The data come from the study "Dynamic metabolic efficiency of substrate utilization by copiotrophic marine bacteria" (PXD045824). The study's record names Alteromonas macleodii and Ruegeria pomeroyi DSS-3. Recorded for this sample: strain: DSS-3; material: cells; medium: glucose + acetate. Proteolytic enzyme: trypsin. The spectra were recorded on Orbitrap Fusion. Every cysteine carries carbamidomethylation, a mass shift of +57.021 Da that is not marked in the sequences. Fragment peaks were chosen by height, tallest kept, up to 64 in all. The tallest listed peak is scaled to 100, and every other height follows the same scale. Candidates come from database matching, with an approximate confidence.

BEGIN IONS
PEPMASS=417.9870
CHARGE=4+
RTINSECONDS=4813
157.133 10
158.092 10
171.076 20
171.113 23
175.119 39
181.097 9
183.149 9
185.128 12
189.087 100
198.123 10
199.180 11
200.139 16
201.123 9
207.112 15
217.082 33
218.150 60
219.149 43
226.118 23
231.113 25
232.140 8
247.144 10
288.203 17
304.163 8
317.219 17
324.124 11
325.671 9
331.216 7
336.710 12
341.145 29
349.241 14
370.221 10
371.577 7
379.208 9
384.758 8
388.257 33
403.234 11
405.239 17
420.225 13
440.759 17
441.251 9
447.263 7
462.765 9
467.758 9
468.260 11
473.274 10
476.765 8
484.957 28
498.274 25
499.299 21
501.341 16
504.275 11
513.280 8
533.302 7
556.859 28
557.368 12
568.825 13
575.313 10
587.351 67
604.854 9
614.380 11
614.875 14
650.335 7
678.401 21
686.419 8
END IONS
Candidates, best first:
#1 DTPQDVRDKIIAVAK (confident, 99%)
Formula: C72H125N21O24
Intensity explained: 38%
Bond coverage: 8 of 14
Organism: Ruegeria pomeroyi
Neutral mass: 1667.919 Da
Assigned peaks:
| m/z | ion |
|---|---|
| 218.150 | y2 |
| 317.219 | y3 |
| 388.257 | y4 |
| 501.341 | y5 |
| 556.859 | y10^2+ |
| 371.577 | y10^3+ |
| 614.380 | y11^2+ |
| 678.401 | y12^2+ |
| 484.957 | y13^3+ |
| 217.082 | b2 |
| 200.139 | y2-18 |
| 201.123 | y2-17 |
| 189.087 | a2 |
| 341.145 | int PQD |
| 499.299 | int VRDK |